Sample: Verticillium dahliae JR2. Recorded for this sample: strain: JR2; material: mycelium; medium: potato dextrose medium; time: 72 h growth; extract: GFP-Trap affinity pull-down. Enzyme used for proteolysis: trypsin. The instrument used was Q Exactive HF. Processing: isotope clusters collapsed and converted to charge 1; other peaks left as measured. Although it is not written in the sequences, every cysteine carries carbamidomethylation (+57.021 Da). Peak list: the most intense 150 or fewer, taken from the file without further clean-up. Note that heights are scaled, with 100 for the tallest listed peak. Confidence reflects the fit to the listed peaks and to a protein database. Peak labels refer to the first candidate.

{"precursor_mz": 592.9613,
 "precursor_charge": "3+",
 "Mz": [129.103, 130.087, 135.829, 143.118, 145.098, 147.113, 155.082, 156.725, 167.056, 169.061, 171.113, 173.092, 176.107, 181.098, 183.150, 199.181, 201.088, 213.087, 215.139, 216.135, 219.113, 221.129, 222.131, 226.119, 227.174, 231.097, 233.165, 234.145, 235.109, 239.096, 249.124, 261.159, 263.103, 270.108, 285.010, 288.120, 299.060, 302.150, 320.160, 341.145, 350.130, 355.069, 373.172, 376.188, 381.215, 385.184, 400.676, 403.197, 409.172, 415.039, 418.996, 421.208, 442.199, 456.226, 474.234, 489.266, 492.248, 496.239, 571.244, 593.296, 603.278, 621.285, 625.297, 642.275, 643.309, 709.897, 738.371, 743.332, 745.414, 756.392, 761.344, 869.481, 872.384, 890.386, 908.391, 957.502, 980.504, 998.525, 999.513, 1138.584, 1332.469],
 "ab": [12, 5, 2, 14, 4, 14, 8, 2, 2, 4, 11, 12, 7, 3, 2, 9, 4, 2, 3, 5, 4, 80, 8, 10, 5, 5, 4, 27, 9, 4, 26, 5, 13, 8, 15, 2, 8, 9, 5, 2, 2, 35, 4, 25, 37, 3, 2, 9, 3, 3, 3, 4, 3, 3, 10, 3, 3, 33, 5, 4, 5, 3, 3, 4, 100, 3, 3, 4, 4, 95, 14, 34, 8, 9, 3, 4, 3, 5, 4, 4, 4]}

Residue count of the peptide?
16 amino acid residues.

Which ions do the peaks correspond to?
y5	643.309
y6	756.392
a2	221.129
y3	381.215
y7	869.481
y4	496.239
y2	234.145
b2	249.124
internal LFD	376.188
b8-H2O	761.344
y1	147.113
internal FD	263.103
y1-H2O	129.103
internal AT	173.092
b5-H2O	474.234
b9-H2O	890.386
b4-H2O	403.197
internal FS	235.109
b3-H2O	302.150
internal IL-CO	199.181
internal AT-H2O	155.082
internal EGT-H2O	270.108
a2 M+1	222.131
b3	320.160
internal LF	261.159
internal TE	231.097
b6-H2O	603.278
y1-NH3	130.087
y8	998.525
y2-H2O	216.135
internal IL	227.174
a6	593.296
internal FA	219.113
b4	421.208
internal AE	201.088
internal AT-CO	145.098
internal ATAE	373.172
y10-H2O	1138.584
internal LF-CO	233.165
b9	908.391
b6	621.285
b5	492.248
y6-H2O	738.371
y5-H2O	625.297
y8-H2O	980.504
internal TE-H2O	213.087
internal EGT	288.120

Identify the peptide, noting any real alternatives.
TFATAEGTEILFDFSK
Confidence: confident

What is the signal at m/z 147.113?
The ion at m/z 147.113 is y1, corresponding to the last residue (K), charge 1+.

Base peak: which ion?
m/z: 643.309 | Ion: y5 | Description: the last 5 residues (FDFSK), charge 1+

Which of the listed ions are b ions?
b2, b3, b4, b5, b6 and b9.

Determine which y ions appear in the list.
y1, y2, y3, y4, y5, y6, y7 and y8.